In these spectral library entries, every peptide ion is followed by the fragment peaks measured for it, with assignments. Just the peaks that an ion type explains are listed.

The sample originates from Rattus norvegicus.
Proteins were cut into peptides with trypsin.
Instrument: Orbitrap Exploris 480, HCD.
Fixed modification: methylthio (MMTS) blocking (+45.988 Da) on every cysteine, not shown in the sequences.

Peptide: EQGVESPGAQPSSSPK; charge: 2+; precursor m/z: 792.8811
```
129.066 = 69 "int. GA";
129.102 = 159 "y(1)-H2O+";
157.097 = 58 "int. GV";
199.071 = 27 "int. ES-H2O";
217.083 = 25 "int. ES";
226.119 = 22 "int. QP";
240.098 = 168 "b(2)-H2O+";
241.080 = 31 "b(2)-NH3+";
244.167 = 77 "y(2)+";
258.108 = 187 "b(2)+";
268.130 = 18 "int. GVE-H2O";
285.154 = 20 "int. QGV";
286.141 = 64 "int. GVE";
297.120 = 302 "b(3)-H2O+";
313.151 = 41 "int. QPS";
315.129 = 144 "b(3)+";
331.198 = 34 "y(3)+";
354.178 = 45 "int. PGAQ";
386.204 = 75 "a(4)+";
396.188 = 280 "b(4)-H2O+";
414.199 = 83 "b(4)+";
478.246 = 150 "y(10)++";
521.766 = 44 "y(11)++";
525.229 = 60 "b(5)-H2O+";
543.246 = 41 "b(5)+";
602.315 = 530 "y(6)+";
612.266 = 75 "b(6)-H2O+";
713.350 = 56 "y(7)-NH3+";
719.349 = 20 "y(15)-H2O++";
730.373 = 82 "y(7)+";
784.350 = 26 "b(8)+";
801.417 = 45 "y(8)+";
858.428 = 107 "y(9)+";
955.484 = 1000 "y(10)+";
983.459 = 26 "b(10)+";
1042.515 = 501 "y(11)+";
1153.553 = 65 "y(12)-H2O+";
1171.562 = 509 "y(12)+";
1270.652 = 57 "y(13)+";
1327.645 = 224 "y(14)+"
```
Confidence in the match: 99%

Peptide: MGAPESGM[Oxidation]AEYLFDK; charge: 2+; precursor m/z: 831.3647
```
120.081 = 26 "imm(F)";
129.102 = 48 "y(1)-H2O+";
130.086 = 25 "y(1)-NH3+";
136.076 = 24 "imm(Y)";
141.102 = 19 "int. AP-CO";
147.113 = 85 "y(1)+";
169.097 = 21 "int. AP";
189.069 = 219 "b(2)+";
199.108 = 103 "int. PE-CO";
226.119 = 20 "int. GAP";
227.102 = 204 "int. PE";
244.128 = 23 "y(2)-H2O+";
260.106 = 131 "b(3)+";
262.140 = 113 "y(2)+";
314.134 = 53 "int. PES";
357.159 = 21 "b(4)+";
409.208 = 125 "y(3)+";
486.198 = 28 "b(5)+";
518.191 = 21 "int. PESGM[Oxidation]";
522.292 = 62 "y(4)+";
669.814 = 173 "y(12)-CH4SO++";
685.357 = 88 "y(5)+";
692.807 = 90 "y(12)-H2O++";
701.812 = 1000 "y(12)++";
737.331 = 83 "y(13)++";
799.359 = 20 "precursor-CH4SO++";
814.397 = 40 "y(6)+";
885.434 = 70 "y(7)+";
1025.493 = 51 "y(9)-CH4SO+";
1032.469 = 29 "y(8)+";
1071.476 = 25 "y(9)-H2O+";
1089.495 = 108 "y(9)+";
1112.525 = 93 "y(10)-CH4SO+";
1176.524 = 255 "y(10)+";
1241.571 = 41 "y(11)-CH4SO+";
1305.571 = 103 "y(11)+";
1338.620 = 75 "y(12)-CH4SO+";
1402.619 = 160 "y(12)+"
```
Confidence in the match: 99%

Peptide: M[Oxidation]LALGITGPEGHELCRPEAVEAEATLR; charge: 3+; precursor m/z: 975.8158
```
175.119 = 45 "y(1)+";
197.128 = 33 "b(2)-CH4SO+";
233.132 = 206 "a(2)+";
242.150 = 22 "int. ALG";
261.127 = 421 "b(2)+";
268.165 = 60 "b(3)-CH4SO+";
304.169 = 51 "a(3)+";
332.164 = 492 "b(3)+";
381.249 = 37 "b(4)-CH4SO+";
417.252 = 28 "a(4)+";
438.270 = 55 "b(5)-CH4SO+";
445.249 = 98 "b(4)+";
460.288 = 30 "y(4)+";
474.277 = 37 "a(5)+";
502.269 = 152 "b(5)+";
551.357 = 42 "b(6)-CH4SO+";
587.359 = 74 "a(6)+";
615.355 = 85 "b(6)+";
660.359 = 29 "y(6)+";
698.398 = 22 "b(7)-H2O+";
716.401 = 45 "b(7)+";
773.424 = 27 "b(8)+";
802.394 = 36 "y(14)++";
866.920 = 29 "y(15)++";
889.110 = 94 "y(25)+++";
935.451 = 32 "y(16)++";
954.488 = 114 "precursor-CH4SO+++";
959.516 = 24 "y(9)+";
963.955 = 93 "y(17)++";
969.820 = 59 "precursor-H2O+++";
1077.015 = 272 "y(19)++";
1105.527 = 591 "y(20)++";
1147.048 = 21 "y(21)-H2O++";
1147.543 = 32 "y(21)-NH3++";
1156.051 = 1000 "y(21)++";
1185.604 = 33 "y(11)+";
1212.596 = 175 "y(22)++";
1232.593 = 48 "y(23)-NH3++";
1233.574 = 35 "b(23)++";
1241.107 = 892 "y(23)++";
1297.651 = 423 "y(24)++";
1333.169 = 228 "y(25)++"
```
Confidence in the match: 99%